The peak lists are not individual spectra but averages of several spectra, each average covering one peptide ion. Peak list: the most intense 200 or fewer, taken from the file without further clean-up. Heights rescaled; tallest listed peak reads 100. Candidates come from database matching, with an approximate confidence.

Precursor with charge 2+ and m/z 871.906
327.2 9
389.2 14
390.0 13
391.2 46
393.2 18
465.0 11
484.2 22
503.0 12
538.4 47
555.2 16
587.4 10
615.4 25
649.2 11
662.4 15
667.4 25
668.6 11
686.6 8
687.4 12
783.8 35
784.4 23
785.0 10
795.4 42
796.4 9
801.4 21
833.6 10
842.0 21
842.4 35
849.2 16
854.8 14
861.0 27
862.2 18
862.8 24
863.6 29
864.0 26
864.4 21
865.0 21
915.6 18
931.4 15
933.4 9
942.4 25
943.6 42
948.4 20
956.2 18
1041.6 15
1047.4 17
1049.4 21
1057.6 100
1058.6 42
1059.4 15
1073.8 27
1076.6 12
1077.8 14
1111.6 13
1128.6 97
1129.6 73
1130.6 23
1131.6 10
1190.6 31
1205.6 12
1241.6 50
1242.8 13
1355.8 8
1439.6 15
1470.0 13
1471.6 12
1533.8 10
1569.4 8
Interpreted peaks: 391.2 = y3 +SER, 538.4 = y4 +F, 667.4 = y5 +E, 795.4 = y6 +Q, 942.4 = y7 +F, 1057.6 = y8 +D, 1128.6 = y9 +A, 1241.6 = y10 +L, 389.2 = b3 +IC(cam)D, 615.4 = b5 +LL, 686.6 = b6 +A, 801.4 = b7 +D, 948.4 = b8 +F, 1076.6 = b9 +Q, 1205.6 = b10 +E, 1439.6 = b12 +FS, 484.2 = b4-H2O, 587.4 = a5, 668.6 = y5 M+1, 796.4 = y6 M+1, 1058.6 = y8 M+1, 1129.6 = y9 M+1
Likeliest peptide: IC(cam)DLLADFQEFSER 99%
Protein's organism: Danio rerio; Residues whose order the peaks leave open: I1-D3, E13-R14

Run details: Origin (species): Danio rerio. The data were collected using CID fragmentation. Fragment tolerance: 0.5 m/z.